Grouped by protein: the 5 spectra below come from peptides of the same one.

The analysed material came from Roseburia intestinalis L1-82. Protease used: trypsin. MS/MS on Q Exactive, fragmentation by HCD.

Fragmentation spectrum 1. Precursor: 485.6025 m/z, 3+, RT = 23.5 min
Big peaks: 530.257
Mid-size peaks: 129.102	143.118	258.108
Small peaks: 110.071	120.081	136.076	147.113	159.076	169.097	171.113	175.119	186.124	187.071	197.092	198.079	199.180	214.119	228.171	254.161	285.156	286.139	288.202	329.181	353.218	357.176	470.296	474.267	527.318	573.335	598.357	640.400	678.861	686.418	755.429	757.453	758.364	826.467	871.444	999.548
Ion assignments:
- 530.257: y(4)
- 758.364: y(6) +ID
- 871.444: y(7) +I
- 999.548: y(8) +K
- 171.113: b(2) +VA
- 286.139: b(3) +D
- 357.176: b(4) +A
- 143.118: a(2)
- 329.181: a(4)
- 159.076: AD-CO internal
- 187.071: AD internal
- 228.171: VK internal
- 254.161: PR internal
- 258.108: ADA internal
- 470.296: KIID internal
What it could be:
1. VADAVKIIDPREE | 99%

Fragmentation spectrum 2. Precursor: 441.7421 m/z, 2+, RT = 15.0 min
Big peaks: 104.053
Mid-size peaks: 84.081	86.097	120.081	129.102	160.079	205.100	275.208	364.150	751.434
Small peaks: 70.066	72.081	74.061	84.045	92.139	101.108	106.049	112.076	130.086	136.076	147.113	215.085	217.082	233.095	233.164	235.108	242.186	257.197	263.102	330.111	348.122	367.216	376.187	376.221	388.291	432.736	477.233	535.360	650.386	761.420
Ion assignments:
- 147.113: y(1) +K
- 275.208: y(2) +K
- 388.291: y(3) +I
- 535.360: y(4) +F
- 650.386: y(5) +D
- 751.434: y(6) +T
- 376.221: y(6)++
- 233.095: b(2) +MT
- 348.122: b(3) +D
- 129.102: y(1)-H2O
- 130.086: y(1)-NH3
- 257.197: y(2)-H2O
- 367.216: y(6)-H2O++
- 215.085: b(2)-H2O
- 330.111: b(3)-H2O
- 205.100: a(2)
- 432.736: prec-H2O++
- 217.082: TD internal
- 235.108: DF-CO internal
- 242.186: IK internal
- 263.102: DF internal
- 364.150: TDF internal
- 376.187: DFI internal
- 477.233: TDFI internal
- 74.061: imm T
- 84.081: imm K-NH3
- 86.097: imm L/I
- 101.108: imm K
- 104.053: imm M
- 120.081: imm F
What it could be:
1. MTDFIKK | 99%

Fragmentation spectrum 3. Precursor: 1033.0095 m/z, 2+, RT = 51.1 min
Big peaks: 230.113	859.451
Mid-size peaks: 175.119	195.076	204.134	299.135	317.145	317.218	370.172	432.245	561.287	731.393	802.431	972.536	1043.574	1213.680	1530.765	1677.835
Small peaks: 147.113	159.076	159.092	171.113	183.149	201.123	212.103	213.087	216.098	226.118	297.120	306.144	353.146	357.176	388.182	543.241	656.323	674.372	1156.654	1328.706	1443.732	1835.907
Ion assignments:
- 147.113: y(1) +K
- 204.134: y(2) +G
- 317.218: y(3) +L
- 432.245: y(4) +D
- 561.287: y(5) +E
- 674.372: y(6) +L
- 731.393: y(7) +G
- 802.431: y(8) +A
- 859.451: y(9) +G
- 972.536: y(10) +I
- 1043.574: y(11) +A
- 1156.654: y(12) +L
- 1213.680: y(13) +G
- 1328.706: y(14) +D
- 1443.732: y(15) +D
- 1530.765: y(16) +S
- 1677.835: y(17) +F
- 1835.907: y(19) +SA
- 230.113: b(2) +TQ
- 317.145: b(3) +S
- 388.182: b(4) +A
- 212.103: b(2)-H2O
- 213.087: b(2)-NH3
- 299.135: b(3)-H2O
- 370.172: b(4)-H2O
- 159.076: SA internal
- 171.113: GL internal
- 216.098: QS internal
- 306.144: SAF internal
- 357.176: DGLA internal
What it could be:
1. TQSAFSDDGLAIGAGLEDLGK | 99%

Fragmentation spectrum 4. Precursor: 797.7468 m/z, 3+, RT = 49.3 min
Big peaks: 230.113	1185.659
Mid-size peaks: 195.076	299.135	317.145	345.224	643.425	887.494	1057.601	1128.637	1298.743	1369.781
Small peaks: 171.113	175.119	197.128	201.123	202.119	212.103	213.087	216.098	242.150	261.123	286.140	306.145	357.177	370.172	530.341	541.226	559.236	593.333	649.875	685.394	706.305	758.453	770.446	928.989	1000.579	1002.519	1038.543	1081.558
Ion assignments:
- 175.119: y(1) +R
- 345.224: y(3) +GL
- 530.341: y(5) +GK
- 643.425: y(6) +L
- 758.453: y(7) +D
- 887.494: y(8) +E
- 1000.579: y(9) +L
- 1057.601: y(10) +G
- 1128.637: y(11) +A
- 1185.659: y(12) +G
- 593.333: y(12)++
- 1298.743: y(13) +I
- 649.875: y(13)++
- 1369.781: y(14) +A
- 685.394: y(14)++
- 770.446: y(16)++ +GL
- 928.989: y(19)++ +SDD
- 1002.519: y(20)++ +F
- 1081.558: y(22)++ +SA
- 230.113: b(2) +TQ
- 317.145: b(3) +S
- 212.103: b(2)-H2O
- 213.087: b(2)-NH3
- 299.135: b(3)-H2O
- 370.172: b(4)-H2O
- 202.119: a(2)
- 171.113: GL internal
- 216.098: QS internal
- 242.150: GLA internal
- 286.140: DGL internal
- 306.145: SAF internal
- 357.177: DGLA internal
What it could be:
1. TQSAFSDDGLAIGAGLEDLGKGLR | 99%

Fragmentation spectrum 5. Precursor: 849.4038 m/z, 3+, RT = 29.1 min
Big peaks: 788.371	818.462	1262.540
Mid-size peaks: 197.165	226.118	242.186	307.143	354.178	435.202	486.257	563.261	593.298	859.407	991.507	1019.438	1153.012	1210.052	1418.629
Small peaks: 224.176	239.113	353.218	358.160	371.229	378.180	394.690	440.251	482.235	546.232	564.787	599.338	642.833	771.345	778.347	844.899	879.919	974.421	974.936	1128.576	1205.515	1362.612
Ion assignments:
- 307.143: y(2) +C[Carbamidomethyl]K
- 378.180: y(3) +A
- 435.202: y(4) +G
- 563.261: y(5) +Q
- 788.371: y(7) +PQ
- 394.690: y(7)++
- 859.407: y(8) +A
- 1019.438: y(9) +C[Carbamidomethyl]
- 1205.515: y(10) +W
- 1262.540: y(11) +G
- 1418.629: y(13) +GV
- 778.347: y(14)++ +H
- 1153.012: y(21)++
- 242.186: b(2) +KI
- 371.229: b(3) +E
- 486.257: b(4) +D
- 599.338: b(5) +I
- 991.507: b(9)
- 1128.576: b(10) +H
- 564.787: b(10)++
- 593.298: b(11)++ +G
- 642.833: b(12)++ +V
- 879.919: b(16)++
- 546.232: y(5)-NH3
- 771.345: y(7)-NH3
- 224.176: b(2)-H2O
- 353.218: b(3)-H2O
- 226.118: PQ internal
- 239.113: TH internal
- 354.178: PQQ internal
- 358.160: IED internal
- 482.235: PQQGA internal
What it could be:
1. KIEDISGFTHGVGWC[Carbamidomethyl]APQQGAC[Carbamidomethyl]K | 99%

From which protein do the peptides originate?
NIF system FeS cluster assembly NifU N-terminal domain-containing protein (RIL182_01791, C7GFG2).

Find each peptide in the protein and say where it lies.
KIEDISGFTHGVGWCAPQQGACK (35-57), TQSAFSDDGLAIGAGLEDLGK (125-145), TQSAFSDDGLAIGAGLEDLGKGLR (125-148), MTDFIKK (194-200), VADAVKIIDPREE (218-230).

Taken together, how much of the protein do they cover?
67 out of 230 residues (29%).